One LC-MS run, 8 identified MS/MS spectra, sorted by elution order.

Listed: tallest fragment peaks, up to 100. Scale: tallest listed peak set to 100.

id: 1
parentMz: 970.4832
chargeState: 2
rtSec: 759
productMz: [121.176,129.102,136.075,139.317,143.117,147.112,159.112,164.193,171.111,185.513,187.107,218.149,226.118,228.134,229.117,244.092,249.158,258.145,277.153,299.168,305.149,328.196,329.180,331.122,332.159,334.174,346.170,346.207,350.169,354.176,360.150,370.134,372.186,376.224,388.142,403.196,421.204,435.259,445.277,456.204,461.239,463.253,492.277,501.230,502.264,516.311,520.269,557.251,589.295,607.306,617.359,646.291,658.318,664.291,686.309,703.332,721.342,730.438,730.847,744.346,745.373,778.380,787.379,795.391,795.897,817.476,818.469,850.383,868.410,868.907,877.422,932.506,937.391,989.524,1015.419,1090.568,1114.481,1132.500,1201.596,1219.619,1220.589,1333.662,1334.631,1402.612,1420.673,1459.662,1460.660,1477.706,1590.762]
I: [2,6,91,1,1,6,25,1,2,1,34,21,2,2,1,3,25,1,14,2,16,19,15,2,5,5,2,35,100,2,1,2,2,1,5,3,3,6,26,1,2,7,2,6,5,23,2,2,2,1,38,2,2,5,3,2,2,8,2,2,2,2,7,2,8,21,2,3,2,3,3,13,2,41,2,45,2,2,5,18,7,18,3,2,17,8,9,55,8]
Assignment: SVYLGSNETGDSITAVQAK (prob. 99%)
Chemical formula: C82H134N22O32
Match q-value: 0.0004
Annotation: 129.102 y_1-H2O, 136.075 imm Y, 143.117 internal LG-CO, 147.112 y_1, 159.112 a_2, 171.111 internal LG, 187.107 b_2, 218.149 y_2, 228.134 internal VQ, 244.092 internal NE, 249.158 internal YL-CO, 258.145 internal LGS, 277.153 internal YL, 299.168 internal AVQ, 328.196 y_3-H2O, 329.180 y_3-NH3, 331.122 internal SNE, 332.159 b_3-H2O, 334.174 internal YLG, 346.207 y_3, 350.169 b_3, 372.186 internal LGSN, 376.224 internal VYL, 388.142 internal GSNE, 421.204 internal YLGS, 435.259 a_4, 445.277 y_4, 463.253 b_4, 492.277 a_5, 502.264 b_5-H2O, 516.311 y_5, 520.269 b_5, 589.295 b_6-H2O, 607.306 b_6, 617.359 y_6, 658.318 y_13-H2O++, 703.332 b_7-H2O, 721.342 b_7, 730.438 y_7, 730.847 y_15-NH3++, 787.379 y_16-NH3++, 795.897 y_16++, 817.476 y_8, 850.383 b_8, 868.907 y_17-NH3++, 877.422 y_17++, 932.506 y_9, 989.524 y_10, 1090.568 y_11, 1201.596 y_12-H2O, 1219.619 y_12, 1333.662 y_13, 1420.673 y_14, 1460.660 y_15-NH3, 1477.706 y_15

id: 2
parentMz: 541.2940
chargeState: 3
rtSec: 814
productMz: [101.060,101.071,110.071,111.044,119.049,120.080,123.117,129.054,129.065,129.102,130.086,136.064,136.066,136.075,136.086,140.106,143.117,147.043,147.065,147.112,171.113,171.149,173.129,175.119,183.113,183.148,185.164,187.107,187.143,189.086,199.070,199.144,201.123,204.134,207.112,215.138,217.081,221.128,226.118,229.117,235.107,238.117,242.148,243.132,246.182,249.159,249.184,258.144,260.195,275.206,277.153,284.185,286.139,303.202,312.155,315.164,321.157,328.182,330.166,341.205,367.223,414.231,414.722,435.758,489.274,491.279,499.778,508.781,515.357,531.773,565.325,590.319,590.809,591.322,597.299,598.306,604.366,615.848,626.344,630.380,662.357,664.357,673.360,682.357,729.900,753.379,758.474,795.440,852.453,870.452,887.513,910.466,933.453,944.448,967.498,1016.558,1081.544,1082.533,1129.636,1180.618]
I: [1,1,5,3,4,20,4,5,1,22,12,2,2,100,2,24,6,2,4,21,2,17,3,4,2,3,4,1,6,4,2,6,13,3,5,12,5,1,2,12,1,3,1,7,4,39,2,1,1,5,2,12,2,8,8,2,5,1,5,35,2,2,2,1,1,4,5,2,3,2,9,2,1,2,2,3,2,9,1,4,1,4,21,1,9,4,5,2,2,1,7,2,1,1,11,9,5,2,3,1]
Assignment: YLDTLEEKDLVGVK (prob. 99%)
Chemical formula: C73H120N16O25
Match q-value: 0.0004
Annotation: 129.102 y_1-H2O, 130.086 y_1-NH3, 136.075 imm Y, 147.112 y_1, 187.143 internal TL-CO, 189.086 internal DT-CO, 199.070 internal DT-H2O, 201.123 internal LD-CO, 215.138 internal TL, 217.081 internal DT, 229.117 internal LD, 243.132 internal LE, 246.182 y_2, 249.159 a_2, 258.144 internal EK, 277.153 b_2, 303.202 y_3, 312.155 internal LDT-H2O, 328.182 internal DLV, 330.166 internal LDT, 499.778 y_9-H2O++, 508.781 y_9++, 515.357 y_5, 565.325 y_10++, 615.848 y_11++, 630.380 y_6, 664.357 y_12-H2O++, 673.360 y_12++, 729.900 y_13++, 758.474 y_7, 887.513 y_8, 1016.558 y_9, 1129.636 y_10

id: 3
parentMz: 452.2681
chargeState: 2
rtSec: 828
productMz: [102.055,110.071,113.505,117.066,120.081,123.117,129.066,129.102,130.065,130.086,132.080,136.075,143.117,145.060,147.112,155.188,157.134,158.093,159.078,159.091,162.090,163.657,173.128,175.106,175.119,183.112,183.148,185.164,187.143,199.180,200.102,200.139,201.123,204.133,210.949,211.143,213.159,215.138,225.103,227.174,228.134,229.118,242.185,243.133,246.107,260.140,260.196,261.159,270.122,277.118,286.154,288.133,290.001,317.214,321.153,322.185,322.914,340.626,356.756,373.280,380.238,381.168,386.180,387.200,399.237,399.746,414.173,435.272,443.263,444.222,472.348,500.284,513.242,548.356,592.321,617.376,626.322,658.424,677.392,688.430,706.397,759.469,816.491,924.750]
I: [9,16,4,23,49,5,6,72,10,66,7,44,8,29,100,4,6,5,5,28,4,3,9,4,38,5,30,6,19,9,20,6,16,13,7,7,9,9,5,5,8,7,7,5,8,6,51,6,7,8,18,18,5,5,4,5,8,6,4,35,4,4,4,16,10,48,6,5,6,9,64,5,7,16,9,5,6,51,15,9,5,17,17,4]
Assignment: SGTWVLLK (prob. 99%)
Chemical formula: C43H70N10O11
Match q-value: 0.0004
Annotation: 117.066 a_2, 129.102 y_1-H2O, 130.086 y_1-NH3, 145.060 b_2, 147.112 y_1, 159.091 imm W, 185.164 internal VL-CO, 199.180 internal LL-CO, 213.159 internal VL, 227.174 internal LL, 242.185 y_2-H2O, 246.107 b_3, 260.140 internal TW-CO, 260.196 y_2, 270.122 internal TW-H2O, 286.154 internal WV, 288.133 internal TW, 373.280 y_3, 380.238 y_6++, 387.200 internal TWV, 399.237 internal WVL, 399.746 y_7-H2O++, 414.173 b_4-H2O, 443.263 prec-H2O++, 444.222 internal GTWV, 472.348 y_4, 500.284 internal TWVL, 513.242 b_5-H2O, 626.322 b_6-H2O, 658.424 y_5, 759.469 y_6, 816.491 y_7

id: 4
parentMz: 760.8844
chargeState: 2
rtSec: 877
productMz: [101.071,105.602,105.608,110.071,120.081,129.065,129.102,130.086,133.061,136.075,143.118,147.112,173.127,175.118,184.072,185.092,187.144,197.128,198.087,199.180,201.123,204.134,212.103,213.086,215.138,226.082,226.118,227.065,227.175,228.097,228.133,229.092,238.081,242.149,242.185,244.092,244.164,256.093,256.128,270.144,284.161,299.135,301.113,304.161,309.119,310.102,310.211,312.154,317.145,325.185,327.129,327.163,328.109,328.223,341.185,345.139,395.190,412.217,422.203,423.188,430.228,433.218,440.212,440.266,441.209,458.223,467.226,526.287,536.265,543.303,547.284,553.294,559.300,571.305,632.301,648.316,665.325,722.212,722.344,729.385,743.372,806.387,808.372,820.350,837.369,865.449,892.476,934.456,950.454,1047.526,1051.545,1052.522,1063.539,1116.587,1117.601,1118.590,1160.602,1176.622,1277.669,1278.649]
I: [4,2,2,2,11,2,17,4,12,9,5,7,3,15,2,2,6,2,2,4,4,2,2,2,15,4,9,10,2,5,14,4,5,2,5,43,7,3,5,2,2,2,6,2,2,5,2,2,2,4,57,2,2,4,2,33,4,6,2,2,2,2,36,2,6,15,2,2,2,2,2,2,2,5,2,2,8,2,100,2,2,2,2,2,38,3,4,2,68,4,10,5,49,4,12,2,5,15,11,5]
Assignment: DQTLILDGPTYER (prob. 99%)
Chemical formula: C66H105N17O24
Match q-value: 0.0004
Annotation: 101.071 imm Q, 136.075 imm Y, 175.118 y_1, 187.144 internal TL-CO, 197.128 internal TL-H2O, 199.180 internal LI-CO, 215.138 internal TL, 226.082 b_2-H2O, 227.065 b_2-NH3, 227.175 internal LI, 244.092 b_2, 256.128 internal GPT, 304.161 y_2, 310.211 internal TLI-H2O, 317.145 a_3, 327.129 b_3-H2O, 328.109 b_3-NH3, 328.223 internal TLI, 345.139 b_3, 430.228 a_4, 440.212 b_4-H2O, 458.223 b_4, 467.226 y_3, 553.294 b_5-H2O, 571.305 b_5, 665.325 y_5, 722.344 y_6, 820.350 y_7-NH3, 837.369 y_7, 950.454 y_8, 1063.539 y_9, 1176.622 y_10, 1277.669 y_11

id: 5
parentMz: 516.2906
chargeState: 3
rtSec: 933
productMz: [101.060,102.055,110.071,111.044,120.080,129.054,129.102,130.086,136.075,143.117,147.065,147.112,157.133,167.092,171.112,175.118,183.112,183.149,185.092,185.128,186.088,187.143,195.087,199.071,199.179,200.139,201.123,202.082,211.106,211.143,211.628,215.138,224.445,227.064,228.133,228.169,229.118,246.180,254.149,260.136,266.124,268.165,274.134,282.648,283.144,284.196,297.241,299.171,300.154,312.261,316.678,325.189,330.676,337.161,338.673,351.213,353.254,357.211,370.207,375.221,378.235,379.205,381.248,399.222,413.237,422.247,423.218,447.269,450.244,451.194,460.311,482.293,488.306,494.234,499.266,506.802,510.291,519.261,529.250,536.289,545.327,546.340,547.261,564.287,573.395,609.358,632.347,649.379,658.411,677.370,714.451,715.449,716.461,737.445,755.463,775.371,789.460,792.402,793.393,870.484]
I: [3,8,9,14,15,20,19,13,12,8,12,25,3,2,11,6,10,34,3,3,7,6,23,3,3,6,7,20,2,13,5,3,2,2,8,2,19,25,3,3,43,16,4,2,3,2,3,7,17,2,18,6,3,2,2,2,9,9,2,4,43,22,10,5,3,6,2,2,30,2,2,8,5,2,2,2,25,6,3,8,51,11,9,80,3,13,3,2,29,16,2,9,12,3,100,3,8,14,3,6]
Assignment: GHALANLDPLGLEVK (prob. 99%)
Chemical formula: C69H115N19O21
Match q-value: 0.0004
Annotation: 102.055 imm E, 110.071 imm H, 129.102 y_1-H2O, 130.086 y_1-NH3, 143.117 internal LG-CO, 147.112 y_1, 157.133 internal AL-CO, 167.092 a_2, 171.112 internal LG, 183.149 internal PL-CO, 185.128 internal AL, 186.088 internal AN, 195.087 b_2, 200.139 internal NL-CO, 201.123 internal LD-CO, 211.143 internal PL, 228.133 internal NL, 228.169 y_2-H2O, 229.118 internal LD, 246.180 y_2, 266.124 b_3, 268.165 internal PLG, 274.134 b_6-NH3++, 282.648 b_6++, 284.196 internal LGL, 299.171 internal LAN, 300.154 internal GLE, 330.676 b_7-NH3++, 351.213 a_4, 357.211 y_3-H2O, 370.207 internal ALAN, 375.221 y_3, 378.235 y_7++, 379.205 b_4, 381.248 internal PLGL, 399.222 internal GLEV, 413.237 internal LGLE, 422.247 a_5, 450.244 b_5, 488.306 y_4, 510.291 prec-H2O+++, 536.289 a_6, 545.327 y_5, 547.261 b_6-NH3, 564.287 b_6, 609.358 internal PLGLEV, 649.379 a_7, 658.411 y_6, 677.370 b_7, 737.445 y_7-H2O, 755.463 y_7, 775.371 b_8-NH3, 792.402 b_8, 870.484 y_8

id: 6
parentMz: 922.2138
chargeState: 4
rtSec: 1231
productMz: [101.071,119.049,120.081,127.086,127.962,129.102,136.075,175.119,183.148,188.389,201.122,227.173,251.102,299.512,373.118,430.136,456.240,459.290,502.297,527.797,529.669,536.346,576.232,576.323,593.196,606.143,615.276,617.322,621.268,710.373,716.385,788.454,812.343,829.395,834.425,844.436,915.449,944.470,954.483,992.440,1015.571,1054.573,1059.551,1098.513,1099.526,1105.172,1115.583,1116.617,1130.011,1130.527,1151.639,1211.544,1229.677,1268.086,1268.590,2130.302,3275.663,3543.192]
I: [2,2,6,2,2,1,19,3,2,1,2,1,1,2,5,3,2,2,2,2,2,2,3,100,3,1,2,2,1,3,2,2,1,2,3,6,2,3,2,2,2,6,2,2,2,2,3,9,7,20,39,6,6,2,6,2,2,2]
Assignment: GTTTIVHKPGDLWM[Oxidation]IYGPC[Carbamidomethyl]DYIPPIQVDVVER (prob. 90%)
Chemical formula: C167H257N41O49S2
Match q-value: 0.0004
Annotation: 101.071 imm Q, 136.075 imm Y, 175.119 y_1, 430.136 internal GPC[Carbamidomethyl]D, 456.240 b_5-H2O, 502.297 y_4, 527.797 y_9++, 576.323 y_10++, 617.322 y_5, 710.373 b_7, 716.385 y_6, 844.436 y_7, 915.449 b_16++, 1054.573 y_9, 1130.011 b_20++, 1151.639 y_10, 1211.544 b_21++, 1268.086 b_22++, 1268.590 b_22++ isotope

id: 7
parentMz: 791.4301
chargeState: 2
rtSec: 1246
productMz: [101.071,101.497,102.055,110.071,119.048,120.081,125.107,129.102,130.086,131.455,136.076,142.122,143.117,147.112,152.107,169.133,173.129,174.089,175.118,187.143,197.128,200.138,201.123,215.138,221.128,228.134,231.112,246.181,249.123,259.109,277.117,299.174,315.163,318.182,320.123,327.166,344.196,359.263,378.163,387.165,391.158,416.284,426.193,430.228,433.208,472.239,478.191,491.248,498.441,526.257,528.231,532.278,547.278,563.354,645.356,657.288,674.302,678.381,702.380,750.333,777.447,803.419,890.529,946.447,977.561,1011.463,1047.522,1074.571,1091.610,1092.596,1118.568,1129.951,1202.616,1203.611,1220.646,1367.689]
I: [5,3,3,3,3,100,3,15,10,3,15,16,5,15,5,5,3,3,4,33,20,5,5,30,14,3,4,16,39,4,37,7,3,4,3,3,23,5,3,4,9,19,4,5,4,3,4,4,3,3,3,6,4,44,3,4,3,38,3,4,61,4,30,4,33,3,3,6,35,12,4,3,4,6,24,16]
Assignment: LTFENSIVDFGLVK (prob. 99%)
Chemical formula: C74H116N16O22
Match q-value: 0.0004
Annotation: 102.055 imm E, 120.081 imm F, 129.102 y_1-H2O, 130.086 y_1-NH3, 147.112 y_1, 173.129 internal SI-CO, 187.143 a_2, 197.128 b_2-H2O, 201.123 internal SI, 215.138 b_2, 221.128 internal TF-CO, 231.112 internal TF-H2O, 246.181 y_2, 249.123 internal TF, 277.117 internal FE, 315.163 internal NSI, 318.182 internal FGL, 320.123 internal DFG, 344.196 b_3-H2O, 359.263 y_3, 378.163 internal TFE, 391.158 internal FEN, 416.284 y_4, 433.208 internal DFGL, 478.191 internal FENS, 491.248 b_4, 563.354 y_5, 678.381 y_6, 777.447 y_7, 890.529 y_8, 977.561 y_9, 1074.571 y_10-NH3, 1091.610 y_10, 1203.611 y_11-NH3, 1220.646 y_11

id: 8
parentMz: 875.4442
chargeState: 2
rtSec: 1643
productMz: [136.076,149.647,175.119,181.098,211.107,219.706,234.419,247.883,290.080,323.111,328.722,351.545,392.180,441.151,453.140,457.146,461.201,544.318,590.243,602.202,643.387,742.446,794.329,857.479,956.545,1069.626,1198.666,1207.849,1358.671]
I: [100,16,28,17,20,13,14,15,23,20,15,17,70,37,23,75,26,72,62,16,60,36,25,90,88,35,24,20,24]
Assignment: [Acetyl]-SVYC[Carbamidomethyl]ELVDVVQQIR (prob. 99%)
Chemical formula: C76H124N20O25S
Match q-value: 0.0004
Annotation: 136.076 imm Y, 175.119 y_1, 211.107 b_2-H2O, 290.080 internal C[Carbamidomethyl]E, 392.180 b_3, 453.140 internal YC[Carbamidomethyl]E, 544.318 y_4, 643.387 y_5, 742.446 y_6, 794.329 b_6, 857.479 y_7, 956.545 y_8, 1069.626 y_9, 1198.666 y_10

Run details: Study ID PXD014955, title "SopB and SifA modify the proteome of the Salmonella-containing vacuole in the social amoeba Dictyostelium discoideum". Organisms in this study: Dictyostelium discoideum and Salmonella enterica subsp. enterica serovar Typhimurium str. 14028S. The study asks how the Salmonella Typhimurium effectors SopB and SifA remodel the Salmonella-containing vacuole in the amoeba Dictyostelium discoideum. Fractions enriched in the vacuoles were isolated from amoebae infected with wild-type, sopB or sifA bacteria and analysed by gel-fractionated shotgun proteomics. The sample: fraction: gel slice 3. Protein cleavage by trypsin. Mass spectrometer: Q Exactive. Fragmentation method: HCD.